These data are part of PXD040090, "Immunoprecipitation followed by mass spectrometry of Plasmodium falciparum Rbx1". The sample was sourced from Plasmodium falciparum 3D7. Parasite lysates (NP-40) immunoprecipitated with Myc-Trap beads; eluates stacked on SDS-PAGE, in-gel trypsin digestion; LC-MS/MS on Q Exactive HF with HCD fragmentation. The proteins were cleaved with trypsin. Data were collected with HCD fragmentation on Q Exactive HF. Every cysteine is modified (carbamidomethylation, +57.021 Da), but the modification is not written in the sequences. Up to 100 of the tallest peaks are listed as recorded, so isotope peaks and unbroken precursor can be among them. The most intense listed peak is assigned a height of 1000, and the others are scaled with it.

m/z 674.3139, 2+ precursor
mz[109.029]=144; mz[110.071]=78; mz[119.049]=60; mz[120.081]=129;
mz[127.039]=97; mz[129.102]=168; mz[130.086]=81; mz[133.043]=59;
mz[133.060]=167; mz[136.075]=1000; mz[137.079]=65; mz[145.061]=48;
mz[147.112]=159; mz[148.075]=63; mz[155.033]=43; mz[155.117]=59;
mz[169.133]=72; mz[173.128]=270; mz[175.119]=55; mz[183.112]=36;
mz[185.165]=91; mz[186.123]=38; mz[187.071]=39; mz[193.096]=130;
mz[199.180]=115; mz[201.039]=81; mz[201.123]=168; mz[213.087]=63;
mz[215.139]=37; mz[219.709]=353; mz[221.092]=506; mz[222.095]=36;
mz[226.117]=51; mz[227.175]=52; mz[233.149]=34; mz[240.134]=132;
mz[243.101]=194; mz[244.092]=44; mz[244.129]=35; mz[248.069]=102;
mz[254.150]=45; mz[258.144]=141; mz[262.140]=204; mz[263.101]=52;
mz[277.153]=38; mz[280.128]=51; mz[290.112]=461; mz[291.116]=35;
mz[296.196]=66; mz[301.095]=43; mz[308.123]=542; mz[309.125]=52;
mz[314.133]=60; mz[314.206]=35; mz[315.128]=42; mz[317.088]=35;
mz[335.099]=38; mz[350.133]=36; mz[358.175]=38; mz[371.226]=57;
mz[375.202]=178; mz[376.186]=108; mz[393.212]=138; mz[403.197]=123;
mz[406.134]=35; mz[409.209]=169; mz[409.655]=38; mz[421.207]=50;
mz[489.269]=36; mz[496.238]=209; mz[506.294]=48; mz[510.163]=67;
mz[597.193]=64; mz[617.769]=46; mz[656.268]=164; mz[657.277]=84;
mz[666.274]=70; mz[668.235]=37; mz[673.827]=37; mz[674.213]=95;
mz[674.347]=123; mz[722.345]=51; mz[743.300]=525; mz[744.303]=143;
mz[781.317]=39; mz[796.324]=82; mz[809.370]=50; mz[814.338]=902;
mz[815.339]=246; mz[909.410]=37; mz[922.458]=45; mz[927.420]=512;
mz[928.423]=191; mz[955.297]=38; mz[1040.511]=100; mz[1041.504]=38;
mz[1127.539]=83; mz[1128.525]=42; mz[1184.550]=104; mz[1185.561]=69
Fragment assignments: {"147.11": "y1", "262.14": "y2", "409.21": "y3", "496.24": "y4", "656.27": "y5", "743.30": "y6", "814.34": "y7", "927.42": "y8", "1040.51": "y9", "1127.54": "y10", "1184.55": "y11", "221.09": "b2", "308.12": "b3", "421.21": "b4", "129.10": "y1-H2O", "130.09": "y1-NH3", "244.13": "y2-H2O", "796.32": "y7-H2O", "909.41": "y8-H2O", "290.11": "b3-H2O", "403.20": "b4-H2O", "193.10": "a2", "280.13": "a3", "393.21": "a4", "145.06": "GS internal", "173.13": "SL-CO internal", "183.11": "SL-H2O internal", "199.18": "LL-CO internal", "201.12": "SL internal", "227.18": "LL internal", "240.13": "GSL-H2O internal", "248.07": "SC internal", "258.14": "GSL internal", "263.10": "FD internal", "296.20": "SLL-H2O internal", "314.21": "SLL internal", "317.09": "SCS-H2O internal", "335.10": "SCS internal", "350.13": "SFD internal", "371.23": "GSLL internal", "510.16": "CSFD internal", "120.08": "Imm-F", "133.04": "Imm-C(cam)", "136.08": "Imm-Y", "137.08": "Imm-Y iso1", "222.10": "b2 iso1", "291.12": "b3-H2O iso1", "309.13": "b3 iso1", "657.28": "y5 iso1", "744.30": "y6 iso1", "815.34": "y7 iso1", "928.42": "y8 iso1", "1185.56": "y11 iso1"}
Peptide call: YGSLLASCSFDK [secure, 99%]
Molecular formula: C59H90N14O20S | Precursor error: -3.3 ppm | Matched intensity: 73% | Bond coverage: 11 of 11 | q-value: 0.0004 | Order not fixed by the main ion series: none